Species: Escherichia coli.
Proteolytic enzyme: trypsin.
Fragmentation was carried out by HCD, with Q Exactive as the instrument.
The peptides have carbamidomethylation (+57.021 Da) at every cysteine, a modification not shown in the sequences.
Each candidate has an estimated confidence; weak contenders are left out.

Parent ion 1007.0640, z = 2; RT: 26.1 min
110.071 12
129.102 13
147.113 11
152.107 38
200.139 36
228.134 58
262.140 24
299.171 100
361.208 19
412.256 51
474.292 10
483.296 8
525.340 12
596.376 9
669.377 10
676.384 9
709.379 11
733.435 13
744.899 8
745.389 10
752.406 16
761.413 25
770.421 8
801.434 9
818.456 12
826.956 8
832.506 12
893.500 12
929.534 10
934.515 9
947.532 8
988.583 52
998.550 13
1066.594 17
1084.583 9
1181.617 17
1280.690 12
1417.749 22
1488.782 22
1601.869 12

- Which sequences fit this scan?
  NIAIIAHVDHGK[Crotonyl]TTLVDK
Reliability: 99%

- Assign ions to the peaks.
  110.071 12 immonium H
129.102 13 y_1-H2O
147.113 11 y_1
152.107 38 none
200.139 36 a_2
228.134 58 b_2
262.140 24 y_2
299.171 100 b_3
361.208 19 y_3
412.256 51 b_4
474.292 10 y_4
483.296 8 none
525.340 12 b_5
596.376 9 b_6
669.377 10 b_12(2+)
676.384 9 y_6
709.379 11 y_12(2+)
733.435 13 b_7
744.899 8 y_13(2+)
745.389 10 none
752.406 16 none
761.413 25 b_14-H2O(2+)
770.421 8 b_14(2+)
801.434 9 y_14(2+)
818.456 12 b_15-NH3(2+)
826.956 8 b_15(2+)
832.506 12 b_8
893.500 12 y_16(2+)
929.534 10 y_8
934.515 9 none
947.532 8 b_9
988.583 52 none
998.550 13 parent-NH3(2+)
1066.594 17 y_9
1084.583 9 b_10
1181.617 17 y_10
1280.690 12 y_11
1417.749 22 y_12
1488.782 22 y_13
1601.869 12 y_14

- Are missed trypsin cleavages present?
  No missed cleavages.

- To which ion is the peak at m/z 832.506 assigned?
  m/z 832.506 represents b_8, namely the first 8 residues (NIAIIAHV), charge 1+.

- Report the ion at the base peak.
  m/z: 299.171 | Ion: b_3 | Description: the first 3 residues (NIA), charge 1+

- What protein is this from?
  Large ribosomal subunit assembly factor BipA (bipA, P0A3B3), residues 7 to 24.